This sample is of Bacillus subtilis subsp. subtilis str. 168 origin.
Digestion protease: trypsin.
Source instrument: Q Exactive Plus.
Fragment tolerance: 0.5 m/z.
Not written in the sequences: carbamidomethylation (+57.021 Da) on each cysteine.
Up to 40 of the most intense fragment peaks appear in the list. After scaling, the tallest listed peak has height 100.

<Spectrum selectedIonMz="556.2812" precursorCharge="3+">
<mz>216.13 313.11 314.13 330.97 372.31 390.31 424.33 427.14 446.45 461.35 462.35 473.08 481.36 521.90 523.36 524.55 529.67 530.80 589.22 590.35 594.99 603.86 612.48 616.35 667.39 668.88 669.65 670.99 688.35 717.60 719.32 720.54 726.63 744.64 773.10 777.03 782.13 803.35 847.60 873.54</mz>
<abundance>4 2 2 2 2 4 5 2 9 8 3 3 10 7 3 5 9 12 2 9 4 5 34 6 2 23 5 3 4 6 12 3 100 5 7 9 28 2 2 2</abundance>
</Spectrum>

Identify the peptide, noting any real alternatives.
1. NTDLYVNKEEAGSVK, 99%

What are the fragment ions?
  390.31 y4
  461.35 y5
  590.35 y6
  719.32 y7
  424.33 y8(2+)
  481.36 y9(2+)
  612.48 y11(2+)
  668.88 y12(2+)
  446.45 y12(3+)
  726.63 y13(2+)
  777.03 y14(2+)
  216.13 b2
  521.90 y10-H2O(2+)
  313.11 b3-H2O
  688.35 b6-H2O
  803.35 b7-NH3
  462.35 y5 13C

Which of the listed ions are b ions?
b2.

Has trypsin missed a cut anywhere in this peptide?
Missed sites: 1, after K8.